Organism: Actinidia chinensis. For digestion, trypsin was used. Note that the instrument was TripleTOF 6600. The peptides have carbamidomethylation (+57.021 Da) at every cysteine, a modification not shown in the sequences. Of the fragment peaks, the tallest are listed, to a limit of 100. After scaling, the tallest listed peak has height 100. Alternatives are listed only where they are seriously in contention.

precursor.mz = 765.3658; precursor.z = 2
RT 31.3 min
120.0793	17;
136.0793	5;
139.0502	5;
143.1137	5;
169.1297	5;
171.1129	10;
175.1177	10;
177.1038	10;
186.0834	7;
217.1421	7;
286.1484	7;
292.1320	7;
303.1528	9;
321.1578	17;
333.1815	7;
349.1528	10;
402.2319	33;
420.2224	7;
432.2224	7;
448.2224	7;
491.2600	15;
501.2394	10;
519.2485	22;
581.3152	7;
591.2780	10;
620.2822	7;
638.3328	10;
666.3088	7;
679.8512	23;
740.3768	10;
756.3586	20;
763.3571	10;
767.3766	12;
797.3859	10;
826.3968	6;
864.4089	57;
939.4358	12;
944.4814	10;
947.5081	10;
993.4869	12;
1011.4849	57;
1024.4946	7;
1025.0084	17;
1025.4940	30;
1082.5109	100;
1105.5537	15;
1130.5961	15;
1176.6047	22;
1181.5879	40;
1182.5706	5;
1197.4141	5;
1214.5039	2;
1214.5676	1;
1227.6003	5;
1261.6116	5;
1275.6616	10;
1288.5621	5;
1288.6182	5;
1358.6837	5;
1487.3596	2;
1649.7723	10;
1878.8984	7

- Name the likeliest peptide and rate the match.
  - GSGFVAFTTAEEASR (99%)

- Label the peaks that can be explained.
  120.0793 imm(F), 171.1129 internal VA, 175.1177 y_1, 292.1320 internal SGF, 321.1578 a_4, 333.1815 y_3, 349.1528 b_4, 448.2224 b_5, 491.2600 a_6, 501.2394 b_6-H2O, 519.2485 b_6, 591.2780 y_5, 756.3586 parent-H2O²⁺, 763.3571 y_7, 767.3766 b_8, 864.4089 y_8, 1011.4849 y_9, 1082.5109 y_10, 1181.5879 y_11

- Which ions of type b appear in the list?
  b4, b5, b6 and b8.

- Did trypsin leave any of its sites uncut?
  Zero missed sites.